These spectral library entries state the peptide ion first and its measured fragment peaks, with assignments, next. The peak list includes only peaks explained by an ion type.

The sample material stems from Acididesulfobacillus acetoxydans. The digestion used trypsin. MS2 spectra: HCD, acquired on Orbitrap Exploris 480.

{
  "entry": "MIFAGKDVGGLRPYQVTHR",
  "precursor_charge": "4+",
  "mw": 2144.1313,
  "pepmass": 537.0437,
  "mz_values": [104.0535,110.0720,120.0814,175.1201,186.1247,191.1190,217.1379,219.1138,245.1332,413.2274,561.6435,613.8433,634.3464,642.3549,672.0417,691.8895,749.4050,813.4464,841.9625,877.4828,900.4779],
  "intensity_values": [21,8,17,9,16,10,83,7,19,6,15,7,100,42,16,26,44,5,32,16,5],
  "ion": ["M immonium","H immonium","F immonium","y1","internal GK","internal FA-CO","a2","internal FA","b2","y3","y15³⁺","y10²⁺","y17³⁺","y11²⁺","y18³⁺","y12²⁺","y13²⁺","y14²⁺","y15²⁺","y16²⁺","y7"]
}
Assignment confidence: 0.99